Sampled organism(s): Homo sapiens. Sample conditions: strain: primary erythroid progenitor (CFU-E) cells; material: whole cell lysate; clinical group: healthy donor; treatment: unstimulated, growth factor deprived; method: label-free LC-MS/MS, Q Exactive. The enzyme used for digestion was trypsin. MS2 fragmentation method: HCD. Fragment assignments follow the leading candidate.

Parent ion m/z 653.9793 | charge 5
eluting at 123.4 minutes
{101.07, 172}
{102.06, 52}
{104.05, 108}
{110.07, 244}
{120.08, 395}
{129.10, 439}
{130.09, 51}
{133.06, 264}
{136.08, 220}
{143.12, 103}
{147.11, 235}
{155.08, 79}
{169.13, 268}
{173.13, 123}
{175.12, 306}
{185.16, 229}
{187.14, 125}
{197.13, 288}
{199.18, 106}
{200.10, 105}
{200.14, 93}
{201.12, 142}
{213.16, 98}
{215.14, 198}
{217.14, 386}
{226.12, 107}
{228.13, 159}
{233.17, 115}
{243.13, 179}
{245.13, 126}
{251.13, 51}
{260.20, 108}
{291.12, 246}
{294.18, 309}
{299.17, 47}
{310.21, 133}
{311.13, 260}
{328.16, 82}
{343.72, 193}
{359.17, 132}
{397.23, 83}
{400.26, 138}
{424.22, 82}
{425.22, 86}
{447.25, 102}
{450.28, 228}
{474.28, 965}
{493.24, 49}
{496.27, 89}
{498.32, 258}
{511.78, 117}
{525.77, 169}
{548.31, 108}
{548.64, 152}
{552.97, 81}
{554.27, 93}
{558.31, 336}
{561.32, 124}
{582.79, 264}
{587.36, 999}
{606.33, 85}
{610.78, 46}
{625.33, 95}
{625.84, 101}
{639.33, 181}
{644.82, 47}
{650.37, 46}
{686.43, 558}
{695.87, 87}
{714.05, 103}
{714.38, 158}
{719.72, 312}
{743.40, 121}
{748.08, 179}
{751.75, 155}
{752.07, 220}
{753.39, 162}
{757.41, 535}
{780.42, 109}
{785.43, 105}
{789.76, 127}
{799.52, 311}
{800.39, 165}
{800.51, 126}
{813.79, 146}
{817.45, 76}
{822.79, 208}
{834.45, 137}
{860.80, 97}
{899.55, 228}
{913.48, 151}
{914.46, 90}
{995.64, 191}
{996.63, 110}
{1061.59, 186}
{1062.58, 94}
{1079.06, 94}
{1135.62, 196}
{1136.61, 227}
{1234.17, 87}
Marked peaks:
- 587.36: y(5)
- 474.28: y(4)
- 686.43: y(6)
- 757.41: b(20)^3
- 719.72: b(19)^3
- 799.52: y(7)
- 294.18: y(5)^2
- 175.12: y(1)
- 197.13: internal PV
- 169.13: internal PV-CO
- 582.79: b(10)^2
- 498.32: y(9)^2
- 110.07: Imm-H
- 185.16: internal VL-CO
- 822.79: b(22)^3
- 215.14: a(2)
- 1135.62: b(20)^2
- 343.72: y(6)^2
- 995.64: y(9)
- 639.33: b(11)^2
- 243.13: b(2)
- 101.07: Imm-Q
- 525.77: b(9)^2
- 800.39: b(7)
- 753.39: b(13)^2
- 228.13: internal NL
- 913.48: b(8)
- 400.26: y(7)^2
- 310.21: internal IPV
- 789.76: b(21)^3
- 226.12: internal PQ
- 213.16: internal VL
- 200.14: internal NL-CO
- 695.87: b(12)^2
- 102.06: Imm-E
- 299.17: internal LQG
- 650.37: p-NH3^5
Sequence: IEASRNELHNLLDKPQLQGIPVLVLGNKR picked at isotope +1
Probability correct: 90%
Close rivals: -
PTMs: none; Elemental formula: C144H246N44O42; Explained intensity: 50%; Taxon: Homo sapiens